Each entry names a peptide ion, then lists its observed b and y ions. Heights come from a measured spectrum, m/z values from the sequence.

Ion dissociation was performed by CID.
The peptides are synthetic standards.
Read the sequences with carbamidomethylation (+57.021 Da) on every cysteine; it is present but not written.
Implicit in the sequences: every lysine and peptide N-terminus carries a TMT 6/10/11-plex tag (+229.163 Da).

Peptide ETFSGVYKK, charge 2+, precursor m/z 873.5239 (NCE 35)
359.213 28 b1
376.276 43 y1
460.260 27 b2
498.336 3 y4^2
526.847 11 y5^2
570.363 13 y6^2
607.329 31 b3
643.897 18 y7^2
685.890 44 b8^2
694.361 100 b4
733.534 48 y2
751.382 35 b5
850.451 70 b6
896.597 74 y3
995.665 17 y4
1013.514 27 b7
1052.687 61 y5
1139.719 66 y6
1286.787 35 y7
1370.772 36 b8
1387.835 53 y8

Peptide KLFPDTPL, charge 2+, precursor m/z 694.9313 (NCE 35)
229.155 4 y2
330.202 2 y3
530.334 100 b5^2
542.282 4 y5
580.858 21 b6^2
587.428 4 b1
629.384 3 b7^2
700.512 3 b2
847.581 14 b3
1059.660 5 b5
1160.708 8 b6

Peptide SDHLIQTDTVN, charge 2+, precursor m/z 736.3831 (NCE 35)
432.229 6 b2
462.261 22 b6^2
512.785 11 b7^2
549.251 8 y5
569.288 11 b3
570.298 72 b8^2
620.822 100 b9^2
670.356 61 b10^2
677.310 19 y6
682.372 25 b4
790.394 6 y7
795.456 56 b5
923.515 33 b6
1024.562 8 b7
1139.589 8 b8
1240.637 3 b9

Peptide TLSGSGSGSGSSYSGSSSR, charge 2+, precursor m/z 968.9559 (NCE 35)
331.218 42 b1
349.183 4 y3
436.215 5 y4
444.302 48 b2
487.712 4 y10^2
493.237 12 y5
531.334 40 b3
580.269 27 y6
588.355 30 b4
675.387 37 b5
703.793 1 y16^2
732.409 27 b6
743.332 22 y7
747.309 2 y17^2
803.851 2 y18^2
819.441 46 b7
830.364 29 y8
876.462 32 b8
917.396 19 y9
974.417 10 y10
1020.516 18 b10
1061.449 26 y11
1107.548 32 b11
1118.471 52 y12
1194.580 26 b12
1205.503 34 y13
1262.524 55 y14
1349.556 33 y15
1357.643 31 b13
1406.578 79 y16
1444.675 21 b14
1493.610 100 y17
1501.697 11 b15
1588.729 15 b16
1606.694 51 y18
1675.761 6 b17
1762.793 19 b18

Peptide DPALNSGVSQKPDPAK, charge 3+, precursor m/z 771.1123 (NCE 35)
272.686 2 y3^2
345.197 19 b1
376.276 15 y1
447.313 1 y2
513.287 3 b3
544.366 100 y3
557.355 4 y6^2
621.385 2 y7^2
626.371 4 b4
664.901 6 y8^2
714.435 1 y9^2
740.414 7 b5
742.945 4 y10^2
756.445 18 y5
778.446 6 b11^2
786.461 3 y11^2
827.446 1 b6
843.483 4 y12^2
884.468 93 b7
900.025 4 y13^2
935.544 2 y14^2
968.531 4 b15^2
983.536 29 b8
1070.568 3 b9
1198.627 4 b10

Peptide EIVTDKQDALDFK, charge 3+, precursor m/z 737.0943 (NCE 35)
359.213 35 b1
376.276 36 y1
472.297 35 b2
523.344 3 y2
571.365 46 b3
572.853 21 b6^2
638.371 3 y3
672.413 17 b4
694.395 5 b8^2
711.922 100 y8^2
729.914 4 b9^2
769.435 16 y9^2
786.456 3 b10^2
787.440 85 b5
819.959 54 y10^2
822.492 3 y5
843.969 2 b11^2
869.493 53 y11^2
917.504 35 b12^2
926.035 59 y12^2
1065.578 1 y7
1144.698 2 b6
1537.863 1 y9
1638.910 1 y10

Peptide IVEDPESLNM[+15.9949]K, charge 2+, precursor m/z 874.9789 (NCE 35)
343.254 9 b1
376.276 3 y1
442.323 6 b2
523.311 3 y2
571.365 9 b3
686.392 100 b4
837.470 6 y5
912.488 6 b6
999.520 28 b7
1063.566 56 y7
1178.592 6 y8
1307.635 3 y9
1406.703 6 y10

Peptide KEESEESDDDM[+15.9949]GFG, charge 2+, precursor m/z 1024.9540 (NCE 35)
587.428 2 b1
639.335 4 b7^2
696.848 36 b8^2
716.471 2 b2
754.362 38 b9^2
811.875 100 b10^2
845.513 9 b3
859.277 4 y8
885.393 17 b11^2
913.904 13 b12^2
932.545 6 b4
987.438 28 b13^2
988.320 19 y9
1061.588 4 b5
1190.630 9 b6
1277.662 2 b7
1392.689 6 b8
1507.716 6 b9
1622.743 4 b10

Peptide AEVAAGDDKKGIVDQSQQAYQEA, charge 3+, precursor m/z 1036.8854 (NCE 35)
430.250 11 b2
510.219 1 y4
529.318 9 b3
600.355 10 b4
658.367 6 b9^2
671.393 11 b5
709.315 2 y6
728.414 6 b6
837.374 28 y7
843.441 100 b7
865.506 11 b11^2
897.465 2 y14^2
922.048 85 b12^2
924.406 3 y8
958.468 80 b8
971.582 61 b13^2
1029.096 5 b14^2
1052.464 12 y9
1076.094 43 y15^2
1093.125 15 b15^2
1133.608 32 y16^2
1136.641 5 b16^2
1167.491 6 y10
1191.121 3 y17^2
1200.671 15 b17^2
1219.632 6 y18^2
1255.150 5 y19^2
1264.700 20 b18^2
1266.560 3 y11
1290.669 8 y20^2
1300.218 18 b19^2
1315.726 2 b9
1340.203 7 y21^2
1381.750 18 b20^2
1404.724 6 y22^2
1436.665 3 y13
1445.779 2 b21^2

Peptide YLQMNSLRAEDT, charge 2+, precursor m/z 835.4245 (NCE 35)
393.234 4 b1
506.318 3 b2
618.342 4 b8^2
634.376 4 b3
653.861 2 b9^2
704.357 3 y6
718.382 15 b10^2
765.417 3 b4
775.895 100 b11^2
791.389 2 y7
879.460 2 b5
905.432 1 y8
966.492 3 b6
1036.473 3 y9
1079.576 2 b7
1164.531 3 y10
1277.615 5 y11

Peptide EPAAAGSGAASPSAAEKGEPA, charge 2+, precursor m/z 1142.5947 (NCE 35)
359.213 5 b1
456.266 2 b2
527.303 5 b3
598.340 7 b4
669.377 8 b5
726.398 4 b6
730.430 7 y5
813.430 5 b7
859.472 3 y6
870.452 13 b8
930.509 5 y7
941.489 8 b9
956.512 15 b17^2
963.492 6 y20^2
985.023 10 b18^2
1001.547 3 y8
1012.526 11 b10
1049.544 100 b19^2
1088.578 3 y9
1098.071 3 b20^2
1099.558 18 b11
1185.631 23 y10
1272.663 13 y11
1283.643 2 b13
1343.700 7 y12
1354.680 2 b14
1414.738 3 y13
1425.717 2 b15
1471.759 4 y14
1554.760 5 b16
1558.791 2 y15
1615.812 8 y16
1686.850 4 y17
1757.887 2 y18
1925.977 8 y20

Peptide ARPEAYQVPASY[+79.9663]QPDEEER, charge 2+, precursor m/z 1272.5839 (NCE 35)
433.204 5 y3
457.308 8 b2
554.361 2 b3
562.247 35 y4
683.404 23 b4
754.441 6 b5
774.326 20 y6
885.924 2 b13^2
902.385 4 y7
917.504 10 b6
991.964 2 b15^2
1044.433 2 y17^2
1045.563 23 b7
1122.484 7 y18^2
1144.631 100 b8
1145.415 61 y8
1185.528 10 b18^2
1232.447 79 y9
1241.684 3 b9
1303.484 15 y10
1312.721 12 b10
1399.753 4 b11
1400.537 69 y11
1499.605 11 y12
1642.783 4 b12
1770.841 14 b13
1790.727 7 y14
1861.764 10 y15
1867.894 1 b14
1982.921 36 b15
1990.807 4 y16